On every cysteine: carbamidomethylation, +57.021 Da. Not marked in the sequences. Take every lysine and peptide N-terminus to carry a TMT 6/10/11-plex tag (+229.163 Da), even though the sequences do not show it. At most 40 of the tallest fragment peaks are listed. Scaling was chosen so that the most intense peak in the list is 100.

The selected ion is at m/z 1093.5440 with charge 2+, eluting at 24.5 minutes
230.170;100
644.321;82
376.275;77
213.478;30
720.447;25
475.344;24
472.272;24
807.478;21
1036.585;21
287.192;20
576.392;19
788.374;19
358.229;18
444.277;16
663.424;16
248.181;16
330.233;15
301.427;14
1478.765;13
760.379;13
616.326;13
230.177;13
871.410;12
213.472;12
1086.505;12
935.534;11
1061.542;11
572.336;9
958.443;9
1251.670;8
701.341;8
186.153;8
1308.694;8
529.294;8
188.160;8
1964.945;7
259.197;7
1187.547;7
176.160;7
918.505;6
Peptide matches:
1. GANGDGSM(ox)SQTQSGSTVK - 0.99
Modifications: oxidation on M8 | Calculated monoisotopic mass: 2185.0687 Da | Mass error: +2.2 ppm | Matched intensity: 83% | Bonds covered: 16 of 17 | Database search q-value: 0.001 | Neutral mass: 2185.073 Da | Cleavage: one end was not made by the enzyme | Order taken from the database: S9-Q10
Fragment matches: tag ion 230.170, a1 259.197, b1 287.192, a2 330.233, b2 358.229, y1 376.275, a3 444.277, b3 472.272, y2 475.344, b4 529.294, y3 576.392, a5 616.326, b5 644.321, y4 663.424, b6 701.341, y5 720.447, a7 760.379, b7 788.374, y6 807.478, b8-CH4SO 871.410, y7-NH3 918.505, y7 935.534, b9-CH4SO 958.443, y8 1036.585, precursor-CH4SO^2 1061.542, b10-CH4SO 1086.505, b11-CH4SO 1187.547, y10 1251.670, y13-CH4SO 1478.765

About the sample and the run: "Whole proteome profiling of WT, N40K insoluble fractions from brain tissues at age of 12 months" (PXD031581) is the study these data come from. Sample source (organism): Mus musculus. Recorded for this sample: run type: fraction series; material: hippocampus; time: 12 months of age; extract: RIPA-insoluble fraction (8 M urea, 2% SDS); tmt mix: wild type and N40K transgenic; fraction: 33. Cleavage enzyme: trypsin. The mass spectrometer used was Q Exactive HF, with HCD as the fragmentation method.